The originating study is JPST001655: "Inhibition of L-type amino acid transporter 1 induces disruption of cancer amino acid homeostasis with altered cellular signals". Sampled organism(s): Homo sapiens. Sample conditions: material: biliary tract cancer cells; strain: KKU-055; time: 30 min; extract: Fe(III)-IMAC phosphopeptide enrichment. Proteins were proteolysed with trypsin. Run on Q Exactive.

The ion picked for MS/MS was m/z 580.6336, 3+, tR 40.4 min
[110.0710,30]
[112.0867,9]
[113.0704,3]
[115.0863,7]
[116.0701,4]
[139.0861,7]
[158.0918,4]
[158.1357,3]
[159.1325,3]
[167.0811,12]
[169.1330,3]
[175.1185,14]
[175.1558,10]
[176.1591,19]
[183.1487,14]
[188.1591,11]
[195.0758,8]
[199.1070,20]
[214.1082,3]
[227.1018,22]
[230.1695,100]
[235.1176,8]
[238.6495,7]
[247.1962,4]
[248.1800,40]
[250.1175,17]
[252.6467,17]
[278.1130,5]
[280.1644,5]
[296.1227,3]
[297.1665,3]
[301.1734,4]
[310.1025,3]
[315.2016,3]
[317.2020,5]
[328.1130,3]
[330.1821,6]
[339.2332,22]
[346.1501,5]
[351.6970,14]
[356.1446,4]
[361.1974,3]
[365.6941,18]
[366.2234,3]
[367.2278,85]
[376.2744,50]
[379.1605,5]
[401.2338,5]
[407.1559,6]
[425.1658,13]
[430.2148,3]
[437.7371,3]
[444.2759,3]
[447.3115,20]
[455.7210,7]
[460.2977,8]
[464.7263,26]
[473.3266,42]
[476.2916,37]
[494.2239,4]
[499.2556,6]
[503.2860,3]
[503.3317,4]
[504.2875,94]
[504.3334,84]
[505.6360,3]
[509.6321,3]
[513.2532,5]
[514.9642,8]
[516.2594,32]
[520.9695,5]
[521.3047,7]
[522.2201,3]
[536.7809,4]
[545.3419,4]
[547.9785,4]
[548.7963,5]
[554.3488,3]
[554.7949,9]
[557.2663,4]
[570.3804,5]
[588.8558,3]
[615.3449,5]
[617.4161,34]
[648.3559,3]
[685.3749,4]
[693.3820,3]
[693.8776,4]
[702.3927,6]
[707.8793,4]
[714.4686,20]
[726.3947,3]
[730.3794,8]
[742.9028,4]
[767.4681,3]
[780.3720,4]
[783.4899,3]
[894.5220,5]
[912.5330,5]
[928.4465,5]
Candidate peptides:
  (tmt)-HHPEES(ph)PLGAK(tmt), 0.99
PTMs: a TMT 6/10/11-plex tag on the N-terminus, phosphorylation on S6 and a TMT 6/10/11-plex tag on K11; Formula: C68[13C]8H121N18[15N]2O24P; Calculated mass: 1738.8809 Da; Mass error: -1.1 ppm; Neutral mass: 1738.879 Da
Assigned peaks: [(376.2744, "y1"), (447.3115, "y2"), (504.3334, "y3"), (617.4161, "y4"), (714.4686, "y5"), (367.2278, "b1"), (504.2875, "b2"), (252.6467, "b2++"), (301.1734, "b3++"), (730.3794, "b4"), (365.6941, "b4++"), (430.2148, "b5++"), (783.4899, "y6-H3PO4"), (912.5330, "y7-H3PO4"), (928.4465, "b6-H3PO4"), (464.7263, "b6-H3PO4++"), (513.2532, "b7-H3PO4++"), (339.2332, "a1"), (476.2916, "a2"), (547.9785, "parent-H3PO4+++"), (199.1070, "internal PE-CO"), (227.1018, "internal PE"), (235.1176, "internal HP"), (356.1446, "internal PEE"), (110.0710, "Imm-H"), (230.1695, "cleaved tag")]